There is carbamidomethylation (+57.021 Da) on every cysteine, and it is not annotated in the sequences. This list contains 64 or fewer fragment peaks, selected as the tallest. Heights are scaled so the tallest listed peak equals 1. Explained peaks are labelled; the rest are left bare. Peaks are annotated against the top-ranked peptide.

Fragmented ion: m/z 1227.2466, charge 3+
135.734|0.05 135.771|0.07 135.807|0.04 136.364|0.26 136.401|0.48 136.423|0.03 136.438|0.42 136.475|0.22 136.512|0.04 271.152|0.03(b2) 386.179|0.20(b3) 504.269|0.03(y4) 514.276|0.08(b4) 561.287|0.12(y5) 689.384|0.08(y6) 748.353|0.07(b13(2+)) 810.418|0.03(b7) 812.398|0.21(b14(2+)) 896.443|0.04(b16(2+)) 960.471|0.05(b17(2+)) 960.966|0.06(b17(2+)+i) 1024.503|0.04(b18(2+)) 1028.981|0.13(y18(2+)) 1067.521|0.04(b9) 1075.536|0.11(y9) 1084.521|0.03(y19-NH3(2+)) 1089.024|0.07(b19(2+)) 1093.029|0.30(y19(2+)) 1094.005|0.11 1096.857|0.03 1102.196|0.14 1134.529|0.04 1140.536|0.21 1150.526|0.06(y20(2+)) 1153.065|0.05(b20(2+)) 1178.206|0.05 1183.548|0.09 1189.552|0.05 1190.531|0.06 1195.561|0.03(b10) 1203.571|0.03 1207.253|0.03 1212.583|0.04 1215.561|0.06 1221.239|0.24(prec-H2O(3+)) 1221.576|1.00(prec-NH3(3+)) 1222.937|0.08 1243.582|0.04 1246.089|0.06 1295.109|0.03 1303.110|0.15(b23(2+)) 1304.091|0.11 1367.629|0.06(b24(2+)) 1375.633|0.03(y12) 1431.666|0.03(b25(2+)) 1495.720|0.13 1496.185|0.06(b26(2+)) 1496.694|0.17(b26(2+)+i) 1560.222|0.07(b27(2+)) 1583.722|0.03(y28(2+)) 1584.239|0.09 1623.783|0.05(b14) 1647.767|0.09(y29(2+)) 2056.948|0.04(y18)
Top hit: NRDKPAQQEQGQDKPAQQEQGQDEQEKGKDEL
ID confidence: 99%
Molecular formula: C148H239N49O61 | Bonds covered: 20 of 31 | Order taken from the database: N1-R2, P5-Q7, Q8-E9, G11-Q12, P15-A16, G21-D23, K29-L32

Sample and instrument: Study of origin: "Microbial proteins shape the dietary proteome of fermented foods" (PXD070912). Conditions of this sample: material: tempeh; extract: SDS lysate, S-Trap tryptic peptides. Digestion enzyme: trypsin. Fragmentation was carried out by HCD, with Orbitrap Exploris 480 as the instrument.